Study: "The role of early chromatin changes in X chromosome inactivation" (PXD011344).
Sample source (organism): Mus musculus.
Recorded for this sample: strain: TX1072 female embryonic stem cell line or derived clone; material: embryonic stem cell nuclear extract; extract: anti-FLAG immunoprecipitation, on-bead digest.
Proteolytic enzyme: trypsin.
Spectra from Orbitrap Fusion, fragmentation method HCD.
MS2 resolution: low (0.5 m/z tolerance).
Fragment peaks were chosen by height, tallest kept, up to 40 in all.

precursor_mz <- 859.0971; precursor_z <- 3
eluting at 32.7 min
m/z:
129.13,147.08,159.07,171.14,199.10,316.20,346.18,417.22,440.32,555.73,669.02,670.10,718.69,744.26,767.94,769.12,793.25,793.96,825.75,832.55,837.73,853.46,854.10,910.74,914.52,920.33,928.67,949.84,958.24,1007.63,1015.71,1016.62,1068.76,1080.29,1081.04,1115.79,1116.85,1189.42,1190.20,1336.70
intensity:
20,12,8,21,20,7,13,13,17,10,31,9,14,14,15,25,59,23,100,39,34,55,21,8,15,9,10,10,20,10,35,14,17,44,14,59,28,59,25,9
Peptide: TPFAEDQLHTVPERSPENSPPVK
Match confidence: 0.99
Other contenders: -
Mods: none
Chemical formula: C113H175N31O38
Calculated mass: 2574.2714 Da
Error: -0.8 ppm
Matched intensity: 72%
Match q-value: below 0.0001
Protein: Protein Shroom3 (Shroom3, Q9QXN0)
Neutral mass: 2574.269 Da
Order not fixed by the main ion series: Q7-L8, V11-E13, R14-S19, P20-V22
Peak annotations:
| m/z | ion |
|---|---|
| 147.08 | y1 |
| 440.32 | y4 |
| 555.73 | y10(2+) |
| 718.69 | y13(2+) |
| 769.12 | y14(2+) |
| 837.73 | y15(2+) |
| 958.24 | y17(2+) |
| 1015.71 | y18(2+) |
| 1080.29 | y19(2+) |
| 1115.79 | y20(2+) |
| 744.26 | y20(3+) |
| 1189.42 | y21(2+) |
| 793.25 | y21(3+) |
| 825.75 | y22(3+) |
| 199.10 | b2 |
| 346.18 | b3 |
| 417.22 | b4 |
| 1068.76 | b19(2+) |
| 129.13 | y1-H2O |
| 171.14 | a2 |
| 669.02 | y12(2+) or b12(2+) |
| 1336.70 | y12 or b12 |
| 853.46 | precursor-H2O(3+) |